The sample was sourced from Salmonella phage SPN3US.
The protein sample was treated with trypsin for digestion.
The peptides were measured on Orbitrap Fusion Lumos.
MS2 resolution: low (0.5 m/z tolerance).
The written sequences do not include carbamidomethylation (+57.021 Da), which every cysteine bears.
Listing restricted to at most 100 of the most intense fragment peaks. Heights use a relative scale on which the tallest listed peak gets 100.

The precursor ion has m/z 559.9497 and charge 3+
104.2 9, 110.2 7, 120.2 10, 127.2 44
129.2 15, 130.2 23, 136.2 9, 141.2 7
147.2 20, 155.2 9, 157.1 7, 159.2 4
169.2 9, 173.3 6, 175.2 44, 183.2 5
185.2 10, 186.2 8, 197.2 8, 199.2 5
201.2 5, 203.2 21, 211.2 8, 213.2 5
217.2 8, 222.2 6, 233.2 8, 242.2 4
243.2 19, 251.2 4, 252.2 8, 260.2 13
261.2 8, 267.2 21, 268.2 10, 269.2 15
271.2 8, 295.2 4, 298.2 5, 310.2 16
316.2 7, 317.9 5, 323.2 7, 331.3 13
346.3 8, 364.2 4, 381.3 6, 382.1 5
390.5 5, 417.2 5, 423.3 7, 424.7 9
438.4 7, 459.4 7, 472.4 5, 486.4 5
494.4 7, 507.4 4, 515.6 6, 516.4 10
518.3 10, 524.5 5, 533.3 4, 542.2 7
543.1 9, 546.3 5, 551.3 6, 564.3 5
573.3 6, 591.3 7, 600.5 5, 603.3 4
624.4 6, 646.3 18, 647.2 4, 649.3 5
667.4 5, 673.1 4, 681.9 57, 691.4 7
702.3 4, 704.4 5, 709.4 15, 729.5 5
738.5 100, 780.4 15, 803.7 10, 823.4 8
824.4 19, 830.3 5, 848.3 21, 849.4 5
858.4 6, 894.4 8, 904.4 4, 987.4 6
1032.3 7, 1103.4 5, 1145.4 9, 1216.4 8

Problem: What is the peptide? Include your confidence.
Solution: AMLANMRDELSDALK
P(correct): 99%
Also possible: n/a

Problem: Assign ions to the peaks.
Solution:
* 104.2 = imm M
* 129.2 = y1-H2O
* 147.2 = y1
* 175.2 = a2
* 185.2 = b2-H2O
* 203.2 = b2
* 243.2 = y2-NH3
* 260.2 = y2
* 267.2 = y5++
* 298.2 = b3-H2O
* 316.2 = b3
* 331.3 = y3
* 533.3 = y5
* 573.3 = b10++
* 646.3 = y6 or y11++
* 681.9 = y12++
* 738.5 = y13++
* 803.7 = y14++
* 1032.3 = b9
* 1145.4 = b10

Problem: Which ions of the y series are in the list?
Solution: y1, y2, y3, y5, y12, y13 and y14.

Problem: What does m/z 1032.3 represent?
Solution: The peak at m/z 1032.3 comes from b9, that is, the first 9 residues (AMLANMRDE), charge 1+.

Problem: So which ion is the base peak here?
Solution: mz=738.5; ion=y13++; description=the last 13 residues (LANMRDELSDALK), charge 2+

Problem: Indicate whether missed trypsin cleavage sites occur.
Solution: 1: after R7.